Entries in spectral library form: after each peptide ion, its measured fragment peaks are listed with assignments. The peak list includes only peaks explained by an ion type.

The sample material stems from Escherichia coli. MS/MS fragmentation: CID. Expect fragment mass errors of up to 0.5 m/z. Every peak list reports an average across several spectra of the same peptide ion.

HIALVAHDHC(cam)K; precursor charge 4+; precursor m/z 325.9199
* 251.20=3 b(2)
* 289.70=20 y(7) 3+
* 304.20=30 b(3)-H2O
* 307.20=2 y(2)
* 348.90=9 y(5) 2+
* 375.40=15 y(6)-H2O 2+ or y(6)-NH3 2+
* 384.20=100 y(6) 2+
* 424.90=8 y(7)-H2O 2+ or y(7)-NH3 2+
* 433.80=72 y(7) 2+
* 435.10=35 b(4)
* 436.20=8 b(4) 13C
* 534.20=2 b(5)
* 559.10=2 y(4)
Estimated confidence: 99%

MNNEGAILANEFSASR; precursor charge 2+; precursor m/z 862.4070
* 420.30=5 y(4)
* 489.20=3 b(4)
* 567.30=12 y(5)
* 568.40=3 y(5) 13C
* 599.30=3 b(6)-H2O
* 600.30=5 b(6)-NH3
* 617.20=3 b(6)
* 678.30=3 y(6)-H2O
* 696.30=19 y(6)
* 697.30=8 y(6) 13C
* 713.20=15 b(7)-NH3
* 714.30=3 b(7)-NH3 13C
* 810.30=37 y(7)
* 811.40=11 y(7) 13C
* 825.40=3 b(8)-H2O
* 826.30=23 b(8)-NH3
* 881.40=67 y(8)
* 882.40=23 y(8) 13C
* 897.40=10 b(9)-NH3
* 898.50=3 b(9)-NH3 13C
* 914.50=3 b(9)
* 994.40=100 y(9)
* 995.60=36 y(9) 13C
* 1107.50=32 y(10)
* 1108.50=19 y(10) 13C
* 1140.50=2 b(11)-NH3
* 1157.50=4 b(11)
* 1178.60=6 y(11)
* 1179.60=3 y(11) 13C
* 1235.60=19 y(12)
* 1236.60=11 y(12) 13C
* 1364.70=5 y(13)
* 1365.60=4 y(13) 13C
Estimated confidence: 99%

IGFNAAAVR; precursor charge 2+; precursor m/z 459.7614
* 171.10=8 b(2)
* 175.10=28 y(1)
* 274.20=17 y(2)
* 345.30=29 y(3)
* 374.50=44 y(7) 2+
* 414.30=6 b(4)-H2O
* 415.20=19 b(4)-NH3
* 416.30=100 y(4)
* 417.30=21 y(4) 13C
* 432.00=21 b(4)
* 601.30=64 y(6)
* 602.40=18 y(6) 13C
* 645.20=26 b(7)
Estimated confidence: 99%

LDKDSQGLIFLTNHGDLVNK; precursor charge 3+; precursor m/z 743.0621
* 261.20=6 y(2)
* 472.20=9 b(4)
* 473.30=15 y(4)
* 556.00=6 y(10) 2+
* 629.50=12 y(11) 2+
* 645.30=11 y(6)
* 667.30=100 y(18) 3+
* 705.60=21 y(19) 3+
* 771.00=11 y(14) 2+
* 782.40=8 y(7)
* 783.40=5 y(7) 13C
* 792.10=6 b(14) 2+
* 839.40=6 b(8)-H2O
* 857.40=6 b(8)
* 878.30=51 y(16) 2+ or b(16) 2+
* 896.40=8 y(8)
* 927.10=9 y(17)-H2O 2+
* 934.70=8 b(17) 2+
* 936.10=39 y(17) 2+
* 970.40=14 b(9)
* 971.40=7 b(9) 13C
* 975.20=10 b(18)-H2O 2+
* 983.90=10 b(18) 2+
* 997.40=12 y(9)
* 998.50=7 y(9) 13C
* 999.90=12 y(18) 2+
* 1041.20=14 b(19) 2+
* 1110.70=6 y(10)
* 1117.40=5 b(10)
Estimated confidence: 99%

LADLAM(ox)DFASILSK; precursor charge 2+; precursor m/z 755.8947
* 234.20=9 y(2)
* 300.10=18 b(3)
* 347.20=34 y(3)
* 385.10=11 a(4)
* 413.10=10 b(4)
* 460.20=24 y(4)
* 484.00=16 b(5)
* 547.20=36 y(5)
* 606.30=11 y(11) 2+
* 618.40=36 y(6)
* 619.40=10 y(6) 13C
* 663.70=23 y(12) 2+
* 728.20=12 b(7)-H2O
* 875.40=12 b(8)-H2O
* 880.50=47 y(8)
* 881.40=19 y(8) 13C
* 893.30=12 b(8)
* 964.40=24 b(9)
* 1027.30=100 y(9)
* 1028.40=42 y(9) 13C
* 1033.20=13 b(10)-H2O
* 1051.40=11 b(10)
* 1052.60=9 b(10) 13C
* 1098.30=88 y(10)
* 1099.30=50 y(10) 13C
* 1146.30=21 b(11)-H2O
* 1147.20=14 b(11)-H2O 13C
* 1164.40=14 b(11)
* 1165.30=12 b(11) 13C
* 1211.40=16 y(11)
* 1212.60=11 y(11) 13C
* 1259.40=10 b(12)-H2O
* 1277.40=18 b(12)
* 1278.40=9 b(12) 13C
* 1326.50=16 y(12)
* 1327.70=15 y(12) 13C
Estimated confidence: 99%